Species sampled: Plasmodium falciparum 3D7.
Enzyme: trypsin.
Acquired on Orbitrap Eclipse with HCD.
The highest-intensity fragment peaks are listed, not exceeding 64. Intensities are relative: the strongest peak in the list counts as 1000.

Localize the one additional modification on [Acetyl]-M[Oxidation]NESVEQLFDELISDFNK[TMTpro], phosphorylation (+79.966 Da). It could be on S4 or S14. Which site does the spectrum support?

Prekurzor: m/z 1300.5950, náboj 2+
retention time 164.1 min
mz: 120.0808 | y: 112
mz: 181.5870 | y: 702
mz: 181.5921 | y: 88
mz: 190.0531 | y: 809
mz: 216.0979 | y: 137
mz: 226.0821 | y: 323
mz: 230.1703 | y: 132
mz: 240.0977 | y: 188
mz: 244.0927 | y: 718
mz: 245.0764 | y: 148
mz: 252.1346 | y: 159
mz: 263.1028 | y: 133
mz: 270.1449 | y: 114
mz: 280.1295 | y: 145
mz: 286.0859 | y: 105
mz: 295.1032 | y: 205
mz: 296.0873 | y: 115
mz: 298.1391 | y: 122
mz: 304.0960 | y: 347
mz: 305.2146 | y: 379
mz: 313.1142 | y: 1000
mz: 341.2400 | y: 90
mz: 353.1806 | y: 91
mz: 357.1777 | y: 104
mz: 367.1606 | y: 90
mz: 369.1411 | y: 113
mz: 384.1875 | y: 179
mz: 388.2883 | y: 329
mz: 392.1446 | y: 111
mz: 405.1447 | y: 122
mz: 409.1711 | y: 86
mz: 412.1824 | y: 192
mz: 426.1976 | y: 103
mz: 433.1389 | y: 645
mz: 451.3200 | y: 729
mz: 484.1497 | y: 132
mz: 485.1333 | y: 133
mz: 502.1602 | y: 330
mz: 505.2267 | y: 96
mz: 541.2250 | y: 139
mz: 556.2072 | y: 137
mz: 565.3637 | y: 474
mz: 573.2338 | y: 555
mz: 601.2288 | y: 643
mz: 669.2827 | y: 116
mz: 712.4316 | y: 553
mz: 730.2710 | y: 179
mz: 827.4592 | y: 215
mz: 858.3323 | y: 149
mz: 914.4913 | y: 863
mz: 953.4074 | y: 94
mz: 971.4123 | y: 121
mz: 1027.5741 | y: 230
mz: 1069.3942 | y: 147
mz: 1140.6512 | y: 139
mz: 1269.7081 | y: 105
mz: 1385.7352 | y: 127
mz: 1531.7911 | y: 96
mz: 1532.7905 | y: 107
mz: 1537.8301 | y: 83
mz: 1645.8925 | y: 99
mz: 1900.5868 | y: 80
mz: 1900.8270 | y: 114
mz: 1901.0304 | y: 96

Position of the modification: S4. Written out: [Acetyl]-M[Oxidation]NES[Phospho]VEQLFDELISDFNK[TMTpro]. S4 fits y5 at 914.4913, y6 at 1027.5741 and b8 at 1069.3942; the alternative, S14, fails to.

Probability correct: 99%
Fragment ions:
451.3200: y1
565.3637: y2
712.4316: y3
827.4592: y4
914.4913: y5
1027.5741: y6
1140.6512: y7
1269.7081: y8
1531.7911: y10
190.0531: b1
304.0960: b2
433.1389: b3
1069.3942: b8
240.0977: b2-CH4SO
286.0859: b2-H2O
369.1411: b3-CH4SO
502.1602: b4-H3PO4
601.2288: b5-H3PO4
730.2710: b6-H3PO4
858.3323: b7-H3PO4
971.4123: b8-H3PO4
405.1447: a3
216.0979: int(NE-CO)
226.0821: int(NE-H2O)
244.0927: int(NE)
245.0764: int(DE)
263.1028: int(FD)
357.1777: int(VEQ)
392.1446: int(FDE)
505.2267: int(LFDE)
120.0808: imm(F)
305.2146: tag ion
1532.7905: y10 M+1